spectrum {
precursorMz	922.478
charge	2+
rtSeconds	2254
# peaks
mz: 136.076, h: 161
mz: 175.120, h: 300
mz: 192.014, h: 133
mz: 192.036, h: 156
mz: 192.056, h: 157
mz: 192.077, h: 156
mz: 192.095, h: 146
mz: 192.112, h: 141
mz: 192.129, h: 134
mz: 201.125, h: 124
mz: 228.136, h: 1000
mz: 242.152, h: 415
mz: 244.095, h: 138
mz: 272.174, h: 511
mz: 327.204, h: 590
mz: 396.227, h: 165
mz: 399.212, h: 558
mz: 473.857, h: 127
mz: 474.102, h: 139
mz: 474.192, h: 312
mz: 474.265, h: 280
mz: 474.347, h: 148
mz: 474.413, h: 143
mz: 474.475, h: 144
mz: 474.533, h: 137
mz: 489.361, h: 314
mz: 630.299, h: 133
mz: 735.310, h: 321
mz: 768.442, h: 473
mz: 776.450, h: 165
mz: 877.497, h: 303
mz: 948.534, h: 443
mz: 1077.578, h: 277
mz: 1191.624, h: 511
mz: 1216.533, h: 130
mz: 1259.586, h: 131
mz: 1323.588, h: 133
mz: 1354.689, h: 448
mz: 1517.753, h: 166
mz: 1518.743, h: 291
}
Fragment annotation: 175.12 = y1 | 272.17 = y2 | 776.45 = y7 | 877.50 = y8 | 948.53 = y9 | 1077.58 = y10 | 1191.62 = y11 | 1354.69 = y12 | 1517.75 = y13 | 228.14 = b2 | 327.20 = b3 | 244.10 = internal-NE | 136.08 = imm Y | 1518.74 = y13 13C
ID: INVYYNEATGGKYVPR, 99%
Formula: C84H126N22O25
Calculated mass: 1842.9264 Da
Bond coverage: 10 of 15
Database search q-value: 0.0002
Protein: Tubulin beta-4B chain (TUBB4B, P68371)
Residues: 47-62
Measured neutral mass: 1842.941 Da

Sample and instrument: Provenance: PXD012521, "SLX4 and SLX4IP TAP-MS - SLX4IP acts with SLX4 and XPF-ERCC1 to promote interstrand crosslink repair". The sample was taken from Homo sapiens. Recorded for this sample: strain: HEK293T; material: cells; treatment: untreated; extract: tandem affinity purification (streptavidin and S-protein beads). Proteins were digested with trypsin. Spectra were recorded on Q Exactive using HCD fragmentation.